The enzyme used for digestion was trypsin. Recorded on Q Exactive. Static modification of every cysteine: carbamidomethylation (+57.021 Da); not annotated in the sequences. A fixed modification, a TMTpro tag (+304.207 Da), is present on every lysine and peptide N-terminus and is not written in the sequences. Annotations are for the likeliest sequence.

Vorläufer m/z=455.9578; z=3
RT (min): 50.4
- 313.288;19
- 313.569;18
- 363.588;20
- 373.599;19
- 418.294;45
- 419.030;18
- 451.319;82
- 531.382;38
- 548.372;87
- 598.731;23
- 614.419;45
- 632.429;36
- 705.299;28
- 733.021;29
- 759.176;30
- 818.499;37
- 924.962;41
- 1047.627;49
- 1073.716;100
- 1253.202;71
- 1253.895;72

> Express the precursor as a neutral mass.
1364.852 Da, from (m/z − 1.00728) × 3.

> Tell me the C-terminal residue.
K, that is, lysine.

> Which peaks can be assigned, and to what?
{"451.319": "y1", "548.372": "y2", "418.294": "b1", "531.382": "b2", "632.429": "b3", "818.499": "b5", "614.419": "b3-18"}

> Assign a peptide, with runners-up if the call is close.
{"LLTADPK": "90%", "IITADPK": "5%"}

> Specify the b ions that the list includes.
b1, b2, b3 and b5.

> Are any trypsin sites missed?
No missed sites.

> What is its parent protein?
Succinate--CoA ligase [GDP-forming] subunit beta, mitochondrial (SUCLG2, Q96I99), residues 348 to 354 (shared; other genes: 1).

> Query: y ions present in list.
y1 and y2.